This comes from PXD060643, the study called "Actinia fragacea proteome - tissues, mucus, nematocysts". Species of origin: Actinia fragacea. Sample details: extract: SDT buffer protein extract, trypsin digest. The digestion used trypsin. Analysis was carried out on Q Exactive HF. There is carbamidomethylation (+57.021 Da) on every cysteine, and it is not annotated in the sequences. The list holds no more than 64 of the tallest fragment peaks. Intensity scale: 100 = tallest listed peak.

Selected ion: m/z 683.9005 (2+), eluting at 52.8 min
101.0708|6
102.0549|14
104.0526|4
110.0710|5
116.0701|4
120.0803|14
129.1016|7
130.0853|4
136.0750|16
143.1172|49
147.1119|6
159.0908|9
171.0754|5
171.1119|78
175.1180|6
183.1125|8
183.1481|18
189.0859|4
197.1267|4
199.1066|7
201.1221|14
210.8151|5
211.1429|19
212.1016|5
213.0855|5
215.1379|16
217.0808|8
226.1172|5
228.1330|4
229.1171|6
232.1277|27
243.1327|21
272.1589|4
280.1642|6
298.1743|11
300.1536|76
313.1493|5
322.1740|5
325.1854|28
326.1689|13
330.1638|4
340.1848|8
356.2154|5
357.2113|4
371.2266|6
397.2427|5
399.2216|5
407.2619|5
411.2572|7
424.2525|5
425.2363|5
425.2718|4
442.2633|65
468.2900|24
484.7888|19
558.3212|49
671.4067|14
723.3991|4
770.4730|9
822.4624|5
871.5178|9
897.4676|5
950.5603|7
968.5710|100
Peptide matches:
1. GIEVPTVLPNTVK, firm, 99%
Mods: none
Monoisotopic mass: 1365.7868 Da
Intensity explained: 71%
Bond coverage: 8 of 12
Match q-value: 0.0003
Measured neutral mass: 1365.786 Da
Assignments:
968.5710  y_9
171.1119  b_2
300.1536  b_3
558.3212  y_5
143.1172  a_2
325.1854  int. LPN
243.1327  int. IE
211.1429  int. LP
484.7888  y_9(2+)
183.1481  int. LP-CO
215.1379  int. IE-CO
201.1221  int. TV
102.0549  Imm-E
671.4067  y_6
326.1689  int. EVP
298.1743  int. VPT
770.4730  y_7
871.5178  y_8
183.1125  int. TV-H2O
411.2572  int. PTVL
950.5603  y_9-H2O
199.1066  int. PT
129.1016  y_1-H2O
229.1171  int. EV
371.2266  a_4
147.1119  y_1
280.1642  int. VPT-H2O
313.1493  int. PNT
399.2216  b_4
424.2525  int. VLPN
397.2427  int. VPTV
212.1016  int. PN
272.1589  a_3
130.0853  y_1-NH3
197.1267  int. VP